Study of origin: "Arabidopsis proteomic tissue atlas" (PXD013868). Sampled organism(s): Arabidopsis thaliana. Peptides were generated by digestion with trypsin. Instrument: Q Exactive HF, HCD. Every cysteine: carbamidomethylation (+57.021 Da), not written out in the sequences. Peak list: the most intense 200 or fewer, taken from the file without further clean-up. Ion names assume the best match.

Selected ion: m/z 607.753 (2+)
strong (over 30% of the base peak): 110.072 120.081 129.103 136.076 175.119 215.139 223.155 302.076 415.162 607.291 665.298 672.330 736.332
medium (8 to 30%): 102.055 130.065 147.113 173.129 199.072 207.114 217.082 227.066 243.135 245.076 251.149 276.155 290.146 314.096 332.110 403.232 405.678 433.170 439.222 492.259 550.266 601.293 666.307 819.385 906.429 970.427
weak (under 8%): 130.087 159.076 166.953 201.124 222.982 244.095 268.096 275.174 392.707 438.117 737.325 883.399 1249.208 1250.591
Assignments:
120.08	F immonium
736.33	y6
665.30	y5
672.33	y6-64
175.12	y1
601.29	y5-64
227.07	b2-18
970.43	y8
314.10	b3-18
290.15	y2
102.06	a1
245.08	b2
550.27	y4
332.11	b3
906.43	y8-64
217.08	a2
403.23	y3
666.31	y5 13C
883.40	y7
Putative peptide: EDSFADM[+15.9949]IDR
Probability: 0.99
Modified residues: oxidation on M7; Formula: C49H75N13O21S; Explained intensity: 45%; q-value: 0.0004; Neutral mass: 1213.491 Da; Residues whose order the peaks leave open: E1-D2